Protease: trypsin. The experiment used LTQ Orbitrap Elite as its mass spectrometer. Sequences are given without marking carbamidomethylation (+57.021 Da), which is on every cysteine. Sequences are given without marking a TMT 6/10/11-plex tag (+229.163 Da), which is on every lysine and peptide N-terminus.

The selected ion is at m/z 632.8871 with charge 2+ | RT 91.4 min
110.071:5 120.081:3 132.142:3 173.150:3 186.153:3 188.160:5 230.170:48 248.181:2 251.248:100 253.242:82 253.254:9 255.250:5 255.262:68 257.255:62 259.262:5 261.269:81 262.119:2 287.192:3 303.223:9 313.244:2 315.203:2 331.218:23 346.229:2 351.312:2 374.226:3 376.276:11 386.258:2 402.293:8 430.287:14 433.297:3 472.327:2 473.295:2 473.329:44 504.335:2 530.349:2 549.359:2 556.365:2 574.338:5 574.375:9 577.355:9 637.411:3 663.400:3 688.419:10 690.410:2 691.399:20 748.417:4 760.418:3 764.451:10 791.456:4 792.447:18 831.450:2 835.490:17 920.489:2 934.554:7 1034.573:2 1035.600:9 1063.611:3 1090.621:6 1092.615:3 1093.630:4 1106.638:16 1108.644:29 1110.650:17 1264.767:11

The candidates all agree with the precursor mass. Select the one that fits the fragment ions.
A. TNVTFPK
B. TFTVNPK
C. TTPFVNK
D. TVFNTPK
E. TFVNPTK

D; TVFNTPK. The counts of b and y ions that match are 5 for A, 5 for B, 3 for C, 11 for D and 7 for E.

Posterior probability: 99%
Peak assignments: 120.08 immonium F | 230.17 tag ion | 303.22 a1 | 331.22 b1 | 376.28 y1 | 402.29 a2 | 430.29 b2 | 473.33 y2 | 549.36 a3 | 556.37 y3-H2O | 574.38 y3 | 577.36 b3 | 663.40 a4 | 688.42 y4 | 691.40 b4 | 764.45 a5 | 792.45 b5 | 835.49 y5 | 934.55 y6 | 1264.77 precursor